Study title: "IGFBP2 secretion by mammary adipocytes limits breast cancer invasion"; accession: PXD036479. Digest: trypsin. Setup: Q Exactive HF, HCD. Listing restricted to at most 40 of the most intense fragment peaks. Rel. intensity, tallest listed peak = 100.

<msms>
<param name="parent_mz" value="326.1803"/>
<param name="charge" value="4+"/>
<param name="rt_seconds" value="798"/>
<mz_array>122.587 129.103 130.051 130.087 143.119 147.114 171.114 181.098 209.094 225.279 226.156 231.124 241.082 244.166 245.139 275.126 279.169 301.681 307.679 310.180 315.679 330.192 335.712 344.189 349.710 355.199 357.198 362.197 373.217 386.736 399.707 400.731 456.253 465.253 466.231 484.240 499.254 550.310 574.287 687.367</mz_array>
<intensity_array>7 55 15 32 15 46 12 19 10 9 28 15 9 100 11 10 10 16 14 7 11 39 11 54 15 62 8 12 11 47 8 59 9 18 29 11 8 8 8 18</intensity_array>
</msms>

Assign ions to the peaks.
* 147.114 = y1 +K
* 244.166 = y2 +P
* 122.587 = y2(2+)
* 315.679 = b6(2+)
* 687.367 = b7 +G
* 344.189 = b7(2+)
* 400.731 = b8(2+) +L
* 465.253 = b9(2+) +E
* 129.103 = y1-H2O
* 130.087 = y1-NH3
* 226.156 = y2-H2O
* 355.199 = y3-H2O
* 484.240 = y4-H2O
* 362.197 = b4-H2O
* 499.254 = b5-H2O
* 456.253 = b9-H2O(2+)
* 143.119 = int. LG-CO
* 171.114 = int. LG
* 275.126 = int. HH

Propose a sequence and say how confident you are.
GGKHHLGLEEPK
Assignment confidence: 99%
Alternatives: none

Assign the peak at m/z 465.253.
It is b9(2+) at m/z 465.253: the first 9 residues (GGKHHLGLE), charge 2+.

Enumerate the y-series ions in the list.
y1 and y2.

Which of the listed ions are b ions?
b6, b7, b8 and b9.